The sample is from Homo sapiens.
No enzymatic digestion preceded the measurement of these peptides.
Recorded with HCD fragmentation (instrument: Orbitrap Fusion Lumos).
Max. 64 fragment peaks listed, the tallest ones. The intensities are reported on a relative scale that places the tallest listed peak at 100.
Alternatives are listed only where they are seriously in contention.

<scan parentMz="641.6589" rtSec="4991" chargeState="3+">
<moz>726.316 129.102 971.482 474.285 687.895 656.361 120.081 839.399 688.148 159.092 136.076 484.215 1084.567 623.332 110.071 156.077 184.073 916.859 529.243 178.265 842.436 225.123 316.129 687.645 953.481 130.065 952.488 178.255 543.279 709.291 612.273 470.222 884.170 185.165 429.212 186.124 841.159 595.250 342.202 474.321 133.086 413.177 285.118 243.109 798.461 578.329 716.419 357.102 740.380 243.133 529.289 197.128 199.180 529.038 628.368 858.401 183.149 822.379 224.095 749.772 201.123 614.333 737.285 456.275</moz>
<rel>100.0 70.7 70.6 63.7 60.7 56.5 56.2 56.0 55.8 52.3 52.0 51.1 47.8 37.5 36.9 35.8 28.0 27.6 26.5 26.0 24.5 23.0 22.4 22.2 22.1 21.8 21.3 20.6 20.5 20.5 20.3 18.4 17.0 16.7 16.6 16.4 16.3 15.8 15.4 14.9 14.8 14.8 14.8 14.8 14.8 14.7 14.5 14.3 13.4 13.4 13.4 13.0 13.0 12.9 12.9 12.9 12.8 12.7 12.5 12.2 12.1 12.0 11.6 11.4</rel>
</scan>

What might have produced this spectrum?
GKEDLIWELLNQAQEH
Certainty: almost certain, 99%

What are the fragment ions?
156.077 y1
285.118 y2
413.177 y3
484.215 y4
612.273 y5
726.316 y6
839.399 y7
952.488 y8
186.124 b2
543.279 b5
656.361 b6
842.436 b7
971.482 b8
1084.567 b9
595.250 y5-NH3
709.291 y6-NH3
822.379 y7-NH3
953.481 b8-H2O
628.368 a6
225.123 internal EL-H2O
243.109 internal NQ
243.133 internal EL
316.129 internal WE
342.202 internal DLI
429.212 internal IWE
110.071 H immonium
159.092 W immonium

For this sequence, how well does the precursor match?
From the calculated m/z, 641.6584, an error of +0.8 ppm follows.

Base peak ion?
m/z 726.316 is identified as y6, representing the last 6 residues (NQAQEH), charge 1+.